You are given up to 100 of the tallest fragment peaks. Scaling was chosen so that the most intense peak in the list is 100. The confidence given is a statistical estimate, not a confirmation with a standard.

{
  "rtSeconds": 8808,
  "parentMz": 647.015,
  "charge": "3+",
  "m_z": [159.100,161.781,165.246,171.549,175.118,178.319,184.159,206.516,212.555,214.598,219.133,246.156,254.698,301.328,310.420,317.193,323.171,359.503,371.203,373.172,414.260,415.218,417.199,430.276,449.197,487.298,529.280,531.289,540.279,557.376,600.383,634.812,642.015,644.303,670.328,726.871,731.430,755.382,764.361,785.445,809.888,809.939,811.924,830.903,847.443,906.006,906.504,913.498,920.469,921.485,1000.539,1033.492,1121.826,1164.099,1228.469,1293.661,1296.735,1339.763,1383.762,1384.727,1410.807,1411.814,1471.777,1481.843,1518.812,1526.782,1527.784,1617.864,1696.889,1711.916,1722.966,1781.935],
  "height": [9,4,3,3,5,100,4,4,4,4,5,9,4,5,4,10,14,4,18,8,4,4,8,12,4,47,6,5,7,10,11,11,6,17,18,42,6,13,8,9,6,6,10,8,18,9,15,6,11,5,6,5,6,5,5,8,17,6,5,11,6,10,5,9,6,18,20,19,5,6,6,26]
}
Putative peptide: TGFAYSNAITLEALGLAAR
ID confidence: very high, 99%
Molecular formula: C87H139N23O27
Intensity explained: 33%
Bond coverage: 9 of 18
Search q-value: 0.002
Observed mass: 1938.023 Da
Order taken from the database: T1-F3, A4-Y5, N7-A13
Peak labels:
175.12 → y1
246.16 → y2
317.19 → y3
430.28 → y4
487.30 → y5
600.38 → y6
159.10 → z1
414.26 → z4
1296.74 → z13
1383.76 → z14
1617.86 → z16
323.17 → c3
644.30 → c6
1526.78 → c15
1781.94 → c18
785.45 → z8+H
415.22 → TLEA internal
1527.78 → c15 13C

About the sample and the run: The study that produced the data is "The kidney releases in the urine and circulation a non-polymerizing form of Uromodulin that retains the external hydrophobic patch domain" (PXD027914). Conditions of this sample: organism: Homo sapiens; method: Orbitrap Fusion Lumos, trypsin digest, EThcD. Digest: trypsin. Precursors were fragmented using EThcD.